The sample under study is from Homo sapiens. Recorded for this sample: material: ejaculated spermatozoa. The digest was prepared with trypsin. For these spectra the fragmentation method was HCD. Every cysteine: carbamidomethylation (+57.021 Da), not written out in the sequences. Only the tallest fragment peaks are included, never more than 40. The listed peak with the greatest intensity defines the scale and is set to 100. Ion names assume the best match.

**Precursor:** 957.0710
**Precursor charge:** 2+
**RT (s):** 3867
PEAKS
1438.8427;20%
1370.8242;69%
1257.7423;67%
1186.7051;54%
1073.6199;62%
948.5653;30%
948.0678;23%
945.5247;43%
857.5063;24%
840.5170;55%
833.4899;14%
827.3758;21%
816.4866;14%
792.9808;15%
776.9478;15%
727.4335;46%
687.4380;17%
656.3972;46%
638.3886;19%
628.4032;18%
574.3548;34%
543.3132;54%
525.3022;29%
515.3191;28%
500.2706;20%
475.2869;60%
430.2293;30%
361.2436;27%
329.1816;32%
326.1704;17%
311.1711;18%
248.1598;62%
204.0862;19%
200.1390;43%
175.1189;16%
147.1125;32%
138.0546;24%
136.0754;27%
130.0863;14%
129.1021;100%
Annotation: y1 +K (147.11) | y2 +T (248.16) | y3 +L (361.24) | y4 +N (475.29) | y5 +V (574.35) | y6 +I (687.44) | y7 +E (816.49) | y8 +E (945.52) | y9 +K (1073.62) | y10 +L (1186.71) | y11 +A (1257.74) | y12 +L (1370.82) | y14²⁺ +TI (792.98) | y15²⁺ +E (857.51) | b2 +AK (200.14) | b3 +E (329.18) | b4 +T (430.23) | b5 +I (543.31) | b6 +L (656.40) | b7 +A (727.43) | b8 +L (840.52) | b13 (1438.84) | b14²⁺ +N (776.95) | b15²⁺ +L (833.49) | y1-H2O (129.10) | y1-NH3 (130.09) | b3-H2O (311.17) | b5-H2O (525.30) | b6-H2O (638.39) | a5 (515.32) | a6 (628.40) | prec-H2O²⁺ (948.07) | internal LKEE (500.27) | prec-H2O²⁺ isotope (948.57)
Candidate sequences: {"AKETILALKEEIVNLTK": "confident"}
Monoisotopic mass: 1912.1245 Da
Precursor mass error: +1.6 ppm
Bonds covered: 15 of 16
Protein's organism: Homo sapiens
Residues the ladder does not order: A1-K2